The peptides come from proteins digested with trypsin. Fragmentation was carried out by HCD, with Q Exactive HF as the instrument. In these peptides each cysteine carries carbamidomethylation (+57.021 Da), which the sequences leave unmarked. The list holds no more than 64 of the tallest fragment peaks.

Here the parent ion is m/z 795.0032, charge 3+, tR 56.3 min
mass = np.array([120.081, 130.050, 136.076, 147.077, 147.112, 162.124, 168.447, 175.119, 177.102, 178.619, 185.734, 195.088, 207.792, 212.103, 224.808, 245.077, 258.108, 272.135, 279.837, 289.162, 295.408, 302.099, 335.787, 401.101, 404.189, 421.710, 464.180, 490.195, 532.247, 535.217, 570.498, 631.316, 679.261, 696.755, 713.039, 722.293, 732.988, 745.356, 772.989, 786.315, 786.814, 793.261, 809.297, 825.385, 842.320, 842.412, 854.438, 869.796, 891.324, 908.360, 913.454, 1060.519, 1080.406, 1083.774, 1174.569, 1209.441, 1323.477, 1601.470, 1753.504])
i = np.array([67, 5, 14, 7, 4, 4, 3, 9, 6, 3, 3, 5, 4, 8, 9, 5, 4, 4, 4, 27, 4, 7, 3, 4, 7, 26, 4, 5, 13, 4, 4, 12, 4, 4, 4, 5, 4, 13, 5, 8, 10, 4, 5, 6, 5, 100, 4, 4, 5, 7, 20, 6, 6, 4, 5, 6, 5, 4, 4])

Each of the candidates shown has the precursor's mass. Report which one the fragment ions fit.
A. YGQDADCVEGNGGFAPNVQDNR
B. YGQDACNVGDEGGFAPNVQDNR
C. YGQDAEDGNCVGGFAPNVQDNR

B, which is YGQDACNVGDEGGFAPNVQDNR. Number of matched b and y ions: 15 for A, 18 for B and 15 for C.

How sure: 99%
Peak labels: 120.081 imm. F | 136.076 imm. Y | 175.119 y1 | 212.103 internal PN | 245.077 internal DE | 272.135 y2-NH3 | 289.162 y2 | 302.099 internal GDE | 404.189 y3 | 421.710 y7^2 | 464.180 b4 | 532.247 y4 | 535.217 b5 | 631.316 y5 | 745.356 y6 | 809.297 b7 | 825.385 y7-NH3 | 842.412 y7 | 891.324 b8-NH3 | 908.360 b8 | 913.454 y8 | 1060.519 y9 | 1080.406 b10 | 1174.569 y11 | 1209.441 b11 | 1323.477 b13